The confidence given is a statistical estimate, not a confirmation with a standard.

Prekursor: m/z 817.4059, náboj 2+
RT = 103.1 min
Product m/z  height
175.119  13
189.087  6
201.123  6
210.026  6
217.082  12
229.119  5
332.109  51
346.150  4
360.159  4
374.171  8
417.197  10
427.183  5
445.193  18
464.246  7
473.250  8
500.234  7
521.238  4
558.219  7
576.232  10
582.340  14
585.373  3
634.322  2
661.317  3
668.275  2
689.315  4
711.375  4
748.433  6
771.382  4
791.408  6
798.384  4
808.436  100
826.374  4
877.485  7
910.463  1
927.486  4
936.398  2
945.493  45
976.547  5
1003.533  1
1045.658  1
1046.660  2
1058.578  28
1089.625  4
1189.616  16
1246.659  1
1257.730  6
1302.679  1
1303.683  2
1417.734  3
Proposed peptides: {"SEDLMLHPEFFLR": 0.99}
Modifications: none
Elemental formula: C75H112N18O21S
Monoisotopic mass: 1632.7970 Da
Bonds covered: 9 of 12
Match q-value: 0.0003
Protein: Complement component C8 beta chain (c8b, A0A1S3R506)
Position in protein: 959-971
Residues the ladder does not order: S1-E2, F10-L12
Peak labels: y(1) (175.119), a(2) (189.087), internal-DL-CO (201.123), b(2) (217.082), internal-DL (229.119), b(3) (332.109), internal-DLM (360.159), internal-PEF (374.171), a(4) (417.197), b(4)-H2O (427.183), b(4) (445.193), y(7)-H2O^2 (464.246), y(7)^2 (473.250), internal-PEFF (521.238), b(5)-H2O (558.219), b(5) (576.232), y(4) (582.340), internal-PEFFL (634.322), b(6) (689.315), y(5) (711.375), y(6)-NH3 (791.408), a(7) (798.384), y(6) (808.436), b(7) (826.374), y(7)-H2O (927.486), y(7) (945.493), y(8) (1058.578), y(9) (1189.616), y(11) (1417.734)

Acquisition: The sample analysed here came from Salmo salar. Recorded for this sample: material: blood plasma. Proteolytic enzyme: trypsin. Tandem mass spectra were obtained on Q Exactive.